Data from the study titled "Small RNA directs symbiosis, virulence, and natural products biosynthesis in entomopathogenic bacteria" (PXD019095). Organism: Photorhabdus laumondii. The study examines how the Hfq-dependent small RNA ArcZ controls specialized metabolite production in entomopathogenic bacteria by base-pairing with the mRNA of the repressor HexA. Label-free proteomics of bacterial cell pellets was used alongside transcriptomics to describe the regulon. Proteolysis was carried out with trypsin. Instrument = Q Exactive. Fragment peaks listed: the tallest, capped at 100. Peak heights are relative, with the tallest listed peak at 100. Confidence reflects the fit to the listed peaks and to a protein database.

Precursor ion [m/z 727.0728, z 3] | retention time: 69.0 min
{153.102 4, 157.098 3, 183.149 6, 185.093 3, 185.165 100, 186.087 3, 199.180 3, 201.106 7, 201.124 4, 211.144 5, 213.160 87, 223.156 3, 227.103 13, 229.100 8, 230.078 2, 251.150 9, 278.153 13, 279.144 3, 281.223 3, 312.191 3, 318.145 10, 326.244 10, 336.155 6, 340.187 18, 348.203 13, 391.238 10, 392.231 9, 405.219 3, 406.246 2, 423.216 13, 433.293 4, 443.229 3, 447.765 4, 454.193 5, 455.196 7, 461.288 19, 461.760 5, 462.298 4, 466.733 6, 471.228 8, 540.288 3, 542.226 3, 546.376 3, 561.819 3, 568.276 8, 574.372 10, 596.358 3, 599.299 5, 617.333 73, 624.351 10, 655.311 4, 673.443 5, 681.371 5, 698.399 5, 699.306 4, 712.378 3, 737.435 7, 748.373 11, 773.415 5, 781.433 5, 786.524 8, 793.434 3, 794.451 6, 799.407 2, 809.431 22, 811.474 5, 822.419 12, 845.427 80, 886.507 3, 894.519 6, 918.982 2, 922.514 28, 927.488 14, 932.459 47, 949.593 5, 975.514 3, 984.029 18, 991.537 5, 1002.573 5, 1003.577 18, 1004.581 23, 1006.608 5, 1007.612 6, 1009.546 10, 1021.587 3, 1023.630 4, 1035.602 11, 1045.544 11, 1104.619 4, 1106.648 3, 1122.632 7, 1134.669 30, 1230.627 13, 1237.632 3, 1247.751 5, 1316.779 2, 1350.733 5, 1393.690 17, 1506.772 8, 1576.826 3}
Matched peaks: 278.15 [y2 +MK], 391.24 [y3 +I], 617.33 [y5 +PE], 748.37 [y6 +M], 845.43 [y7 +P], 423.22 [y7(2+)], 932.46 [y8 +S], 466.73 [y8(2+)], 1045.54 [y9 +I], 1230.63 [y11 +GQ], 1393.69 [y12 +Y], 1506.77 [y13 +L], 822.42 [y14(2+) +H], 927.49 [y16(2+) +PI], 984.03 [y17(2+) +L], 213.16 [b2 +VI], 326.24 [b3 +L], 673.44 [b6 +PIH], 786.52 [b7 +L], 949.59 [b8 +Y], 1006.61 [b9 +G], 1134.67 [b10 +Q], 1247.75 [b11 +I], 918.98 [y16-NH3(2+)], 975.51 [y17-NH3(2+)], 1316.78 [b12-H2O], 185.17 [a2], 157.10 [internal SP-CO], 183.15 [internal LP-CO], 185.09 [internal SP], 186.09 [internal GQ], 201.11 [internal PM-CO], 201.12 [internal IS], 211.14 [internal LP], 223.16 [internal IH-CO], 227.10 [internal PE], 229.10 [internal PM], 251.15 [internal IH], 340.19 [internal PEI], 348.20 [internal PIH], 455.20 [internal PMPE], 461.29 [internal LPIH], 471.23 [internal MPEI], 568.28 [internal PMPEI], 624.35 [internal PIHLY], 681.37 [internal PIHLYG], 462.30 [internal LPIH 13C], 1007.61 [b9 13C]
Match: VILPIHLYGQISPMPEIMK [high, 99%]
PTMs: none
Chemical formula: C102H167N23O25S2
Explained intensity: 71%
From protein: Aminotransferase class V-fold PLP-dependent enzyme (GPY51_07080, A0A6L9JPI1)
Position in protein: 130-148
Measured neutral mass: 2178.197 Da